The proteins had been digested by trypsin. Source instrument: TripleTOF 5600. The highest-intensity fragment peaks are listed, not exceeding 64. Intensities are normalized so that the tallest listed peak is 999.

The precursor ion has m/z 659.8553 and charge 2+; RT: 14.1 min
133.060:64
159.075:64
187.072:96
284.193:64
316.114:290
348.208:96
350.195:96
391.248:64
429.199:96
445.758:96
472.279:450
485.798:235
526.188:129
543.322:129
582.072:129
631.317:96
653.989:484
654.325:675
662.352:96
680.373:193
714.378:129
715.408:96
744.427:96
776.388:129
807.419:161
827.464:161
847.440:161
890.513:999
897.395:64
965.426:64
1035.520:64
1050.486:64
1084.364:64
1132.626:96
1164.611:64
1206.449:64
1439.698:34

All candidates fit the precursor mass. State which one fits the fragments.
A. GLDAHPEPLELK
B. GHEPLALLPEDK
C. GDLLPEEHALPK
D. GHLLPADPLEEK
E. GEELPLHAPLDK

E fits best. Matched b and y ion counts: 0 for A, 0 for B, 0 for C, 0 for D and 11 for E.

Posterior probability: 99%
Assigned peaks: 159.075: a2, 187.072: b2, 316.114: b3, 429.199: b4, 445.758: y8++, 472.279: y4, 543.322: y5, 662.352: y6-H2O, 680.373: y6, 776.388: b7, 847.440: b8, 890.513: y8, 1132.626: y10